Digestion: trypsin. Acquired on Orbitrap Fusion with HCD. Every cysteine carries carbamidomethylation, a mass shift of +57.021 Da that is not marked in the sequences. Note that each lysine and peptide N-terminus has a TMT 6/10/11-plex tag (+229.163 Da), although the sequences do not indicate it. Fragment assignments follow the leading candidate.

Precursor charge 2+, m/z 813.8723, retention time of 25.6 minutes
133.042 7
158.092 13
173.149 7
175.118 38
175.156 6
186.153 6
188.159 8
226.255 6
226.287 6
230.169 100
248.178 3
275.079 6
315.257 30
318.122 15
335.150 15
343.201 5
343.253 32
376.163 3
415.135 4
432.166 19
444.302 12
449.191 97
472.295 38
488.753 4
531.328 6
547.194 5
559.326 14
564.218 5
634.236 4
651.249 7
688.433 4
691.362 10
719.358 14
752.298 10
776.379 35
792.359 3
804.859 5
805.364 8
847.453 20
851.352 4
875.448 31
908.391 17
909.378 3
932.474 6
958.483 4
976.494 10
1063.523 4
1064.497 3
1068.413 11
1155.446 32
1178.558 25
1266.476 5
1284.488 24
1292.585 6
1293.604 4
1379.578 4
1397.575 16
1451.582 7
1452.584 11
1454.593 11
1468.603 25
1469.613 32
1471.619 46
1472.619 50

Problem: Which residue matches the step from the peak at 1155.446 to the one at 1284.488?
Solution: Between the peaks lies a gap of 129.042, matching glutamate (E), for which the residue mass is 129.043.

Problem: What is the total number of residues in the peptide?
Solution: 12 residues long.

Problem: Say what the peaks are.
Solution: 175.118 (y1); 335.150 (y2); 449.191 (y3); 564.218 (y4); 651.249 (y5); 752.298 (y6); 908.391 (y8); 1068.413 (y9); 1155.446 (y10); 1284.488 (y11); 343.253 (b1); 472.295 (b2); 559.326 (b3); 719.358 (b4); 776.379 (b5); 875.448 (b6); 976.494 (b7); 1063.523 (b8); 1178.558 (b9); 1292.585 (b10); 158.092 (y1-17); 318.122 (y2-17); 432.166 (y3-17); 547.194 (y4-17); 1266.476 (y11-18); 958.483 (b7-18); 315.257 (a1); 444.302 (a2); 531.328 (a3); 691.362 (a4); 847.453 (a6); 804.859 (parent-18(2+)); 805.364 (parent-17(2+)); 275.079 (internal NC); 133.042 (C(cam) immonium); 230.169 (tag ion)

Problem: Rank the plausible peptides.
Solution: LESCGVTSDNCR [99%]

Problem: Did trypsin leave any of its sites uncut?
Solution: There are none.